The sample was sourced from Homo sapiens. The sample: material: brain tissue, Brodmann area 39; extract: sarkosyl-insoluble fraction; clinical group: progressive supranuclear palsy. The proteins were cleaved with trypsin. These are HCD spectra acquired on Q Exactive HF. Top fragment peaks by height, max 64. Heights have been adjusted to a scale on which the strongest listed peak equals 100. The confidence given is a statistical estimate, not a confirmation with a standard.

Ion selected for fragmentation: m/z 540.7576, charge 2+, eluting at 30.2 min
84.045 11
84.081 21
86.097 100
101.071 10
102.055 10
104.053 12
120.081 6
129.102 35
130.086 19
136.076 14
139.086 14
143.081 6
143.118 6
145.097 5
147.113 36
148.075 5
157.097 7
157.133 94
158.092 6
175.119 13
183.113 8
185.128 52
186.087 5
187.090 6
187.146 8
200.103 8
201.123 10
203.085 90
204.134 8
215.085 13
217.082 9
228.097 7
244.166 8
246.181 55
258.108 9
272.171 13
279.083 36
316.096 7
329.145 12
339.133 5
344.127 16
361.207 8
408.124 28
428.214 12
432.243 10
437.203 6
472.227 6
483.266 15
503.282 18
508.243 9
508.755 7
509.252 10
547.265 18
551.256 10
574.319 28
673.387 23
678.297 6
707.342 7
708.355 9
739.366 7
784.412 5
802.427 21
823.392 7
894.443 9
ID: M(ox)MEVAAADVK
Confidence: tentative
Other possibilities: MM(ox)EVAAADVK [tentative]
Localization is not certain.
From protein: Cytosolic non-specific dipeptidase (CNDP2, Q96KP4) | Protein positions: 44-53 | Taxon: Homo sapiens | Precursor neutral mass: 1079.501 Da
Peak identities, taking the likeliest candidate: {"y2": 246.181, "y1": 147.113, "b2": 279.083, "y1-H2O": 129.102, "b3": 408.124, "y6": 574.319, "y7": 673.387, "imm. K-NH3": 84.081, "y8": 802.427, "y1-NH3": 130.086, "y5": 503.282, "b3-CH4SO": 344.127, "b2-CH4SO": 215.085, "AAAD internal": 329.145, "imm. M": 104.053, "imm. E-H2O": 84.045, "imm. E": 102.055, "y4": 432.243, "AAD internal": 258.108, "y3": 361.207, "parent-CH4SO 2+": 508.755, "y8-H2O": 784.412}